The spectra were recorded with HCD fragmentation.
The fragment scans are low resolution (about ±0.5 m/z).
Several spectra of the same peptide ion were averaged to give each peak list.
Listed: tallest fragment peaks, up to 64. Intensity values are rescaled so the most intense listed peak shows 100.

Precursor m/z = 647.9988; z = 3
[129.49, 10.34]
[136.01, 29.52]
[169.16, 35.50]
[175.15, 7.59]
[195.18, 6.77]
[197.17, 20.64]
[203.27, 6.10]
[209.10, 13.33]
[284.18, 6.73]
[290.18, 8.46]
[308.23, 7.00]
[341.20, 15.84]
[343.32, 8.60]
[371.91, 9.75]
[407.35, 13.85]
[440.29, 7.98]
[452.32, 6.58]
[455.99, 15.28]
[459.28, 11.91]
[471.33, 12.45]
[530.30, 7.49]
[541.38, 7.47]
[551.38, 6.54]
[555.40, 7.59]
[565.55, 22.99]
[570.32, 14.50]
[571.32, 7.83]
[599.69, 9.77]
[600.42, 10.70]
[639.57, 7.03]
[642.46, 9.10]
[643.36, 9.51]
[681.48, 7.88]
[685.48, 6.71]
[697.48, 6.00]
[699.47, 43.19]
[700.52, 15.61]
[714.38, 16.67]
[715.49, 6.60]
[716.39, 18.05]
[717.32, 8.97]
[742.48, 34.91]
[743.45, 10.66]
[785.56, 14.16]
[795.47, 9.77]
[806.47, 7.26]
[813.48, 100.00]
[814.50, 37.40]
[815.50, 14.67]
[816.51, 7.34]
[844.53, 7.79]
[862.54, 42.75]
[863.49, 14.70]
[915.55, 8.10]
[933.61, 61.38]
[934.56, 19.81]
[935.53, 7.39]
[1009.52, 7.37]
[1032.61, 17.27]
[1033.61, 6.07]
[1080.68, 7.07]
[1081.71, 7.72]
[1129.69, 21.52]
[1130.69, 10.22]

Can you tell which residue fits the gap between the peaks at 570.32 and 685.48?
For a gap of 115.16, the match is aspartate (D), with residue mass 115.03.

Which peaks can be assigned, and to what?
209.10 -> b2; 284.18 -> y2; 290.18 -> b3-H2O; 308.23 -> b3; 341.20 -> y3; 343.32 -> b6++; 371.91 -> b7++; 407.35 -> b8++; 440.29 -> y4; 455.99 -> b9++; 471.33 -> b4; 541.38 -> y5; 565.55 -> y11++; 570.32 -> b5; 599.69 -> b18+++; 642.46 -> y6; 681.48 -> y7-H2O; 685.48 -> b6; 699.47 -> y7; 700.52 -> y7 13C; 742.48 -> b7; 743.45 -> b7 13C; 795.47 -> b8-H2O; 813.48 -> b8; 814.50 -> b8 13C; 844.53 -> y8-H2O; 862.54 -> y8; 863.49 -> y8 13C; 915.55 -> y9-H2O; 933.61 -> y9; 934.56 -> y9 13C; 1009.52 -> b10; 1032.61 -> y10; 1033.61 -> y10 13C; 1080.68 -> b11; 1129.69 -> y11; 1130.69 -> y11 13C

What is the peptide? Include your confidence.
HAVYVDGAPVAYGTTVGHK (99%)

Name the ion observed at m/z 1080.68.
m/z 1080.68: b11, the first 11 residues (HAVYVDGAPVA), charge 1+.

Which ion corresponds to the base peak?
Ion: b8. m/z: 813.48. Corresponds to the first 8 residues (HAVYVDGA), charge 1+.